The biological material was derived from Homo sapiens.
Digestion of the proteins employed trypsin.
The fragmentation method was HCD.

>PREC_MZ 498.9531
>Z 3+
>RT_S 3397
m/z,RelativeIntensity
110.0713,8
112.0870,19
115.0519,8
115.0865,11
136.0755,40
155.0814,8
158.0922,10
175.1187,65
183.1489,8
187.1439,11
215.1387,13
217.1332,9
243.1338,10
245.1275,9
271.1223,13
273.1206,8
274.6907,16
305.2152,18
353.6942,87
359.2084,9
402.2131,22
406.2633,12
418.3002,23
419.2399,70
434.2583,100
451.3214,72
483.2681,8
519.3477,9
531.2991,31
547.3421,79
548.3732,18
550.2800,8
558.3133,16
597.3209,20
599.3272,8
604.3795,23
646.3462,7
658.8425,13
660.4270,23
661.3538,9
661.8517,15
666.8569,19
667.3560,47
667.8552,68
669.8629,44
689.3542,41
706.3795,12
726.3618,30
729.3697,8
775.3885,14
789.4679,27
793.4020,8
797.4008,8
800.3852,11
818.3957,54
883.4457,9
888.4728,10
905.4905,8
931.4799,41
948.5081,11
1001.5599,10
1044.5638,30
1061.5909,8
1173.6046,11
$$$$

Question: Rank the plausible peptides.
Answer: [+304.2071]-ELLEMRPFR
Estimated confidence: 99%
Lower-ranked matches: -

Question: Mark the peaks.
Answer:
434.2583 b1
353.6942 y5++
547.3421 b2
419.2399 y3
175.1187 y1
818.3957 y6-NH3
931.4799 y7-NH3
689.3542 y5-NH3
531.2991 y8++
1044.5638 y8-NH3
789.4679 b4
660.4270 b3
402.2131 y3-NH3
112.0870 Imm-R-NH3
305.2152 cleaved tag
558.3133 y4-NH3
215.1387 int(LE-CO)
406.2633 a1
706.3795 y5
948.5081 y7
158.0922 y1-NH3
243.1338 int(LE)
519.3477 a2
245.1275 int(PF)
217.1332 int(PF-CO)
1061.5909 y8

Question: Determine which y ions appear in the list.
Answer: y1, y3, y5, y7 and y8.

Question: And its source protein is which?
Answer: Actin-related protein 5 (ACTR5, Q9H9F9), residues 510 to 518.